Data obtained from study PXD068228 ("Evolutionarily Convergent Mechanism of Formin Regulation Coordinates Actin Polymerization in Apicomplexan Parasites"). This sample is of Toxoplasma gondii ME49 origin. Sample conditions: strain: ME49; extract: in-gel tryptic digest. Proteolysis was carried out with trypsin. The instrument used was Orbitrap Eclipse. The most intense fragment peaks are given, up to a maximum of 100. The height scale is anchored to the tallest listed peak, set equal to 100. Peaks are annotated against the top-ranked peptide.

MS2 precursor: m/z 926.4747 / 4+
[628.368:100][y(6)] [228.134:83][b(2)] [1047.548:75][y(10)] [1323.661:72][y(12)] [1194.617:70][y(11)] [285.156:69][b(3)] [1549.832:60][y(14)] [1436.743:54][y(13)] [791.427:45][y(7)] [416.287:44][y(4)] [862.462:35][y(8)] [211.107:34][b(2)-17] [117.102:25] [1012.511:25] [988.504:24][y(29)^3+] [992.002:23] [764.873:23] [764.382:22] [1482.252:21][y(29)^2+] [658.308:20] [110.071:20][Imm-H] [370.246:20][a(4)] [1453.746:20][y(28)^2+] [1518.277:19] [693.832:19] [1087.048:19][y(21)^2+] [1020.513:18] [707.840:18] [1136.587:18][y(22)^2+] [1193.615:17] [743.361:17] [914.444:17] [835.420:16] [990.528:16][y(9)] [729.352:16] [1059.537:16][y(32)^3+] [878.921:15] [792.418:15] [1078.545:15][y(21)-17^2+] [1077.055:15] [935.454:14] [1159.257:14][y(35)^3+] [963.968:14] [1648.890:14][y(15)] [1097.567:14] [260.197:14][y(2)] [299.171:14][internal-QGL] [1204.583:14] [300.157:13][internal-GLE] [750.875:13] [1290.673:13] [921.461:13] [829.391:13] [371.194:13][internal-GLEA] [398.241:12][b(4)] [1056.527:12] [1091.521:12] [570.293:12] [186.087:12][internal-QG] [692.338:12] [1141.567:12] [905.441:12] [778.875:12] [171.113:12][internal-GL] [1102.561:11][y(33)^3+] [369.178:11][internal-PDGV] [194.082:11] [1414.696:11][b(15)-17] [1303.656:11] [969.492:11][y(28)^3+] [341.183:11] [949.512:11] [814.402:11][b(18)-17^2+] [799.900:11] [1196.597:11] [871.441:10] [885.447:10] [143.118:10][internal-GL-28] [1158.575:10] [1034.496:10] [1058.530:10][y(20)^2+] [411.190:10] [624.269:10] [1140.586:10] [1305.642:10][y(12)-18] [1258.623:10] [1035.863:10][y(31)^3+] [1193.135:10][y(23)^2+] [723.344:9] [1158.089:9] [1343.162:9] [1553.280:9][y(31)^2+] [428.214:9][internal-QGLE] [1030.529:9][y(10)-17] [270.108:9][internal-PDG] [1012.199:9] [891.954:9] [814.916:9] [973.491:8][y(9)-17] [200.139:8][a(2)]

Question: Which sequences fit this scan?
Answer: VQGLEAAAGPETGHIVGGGESHVLLEFGQAYPDGVLK (near certain, 99%)

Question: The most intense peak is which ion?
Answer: At m/z 628.368 the ion is y(6), which denotes the last 6 residues (PDGVLK), charge 1+.

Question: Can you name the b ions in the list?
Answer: b2, b3 and b4.

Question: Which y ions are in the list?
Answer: y2, y4, y6, y7, y8, y9, y10, y11, y12, y13, y14, y15, y20, y21, y22, y23, y28, y29, y31, y32, y33 and y35.

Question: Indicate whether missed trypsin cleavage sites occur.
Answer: Missed sites: 0.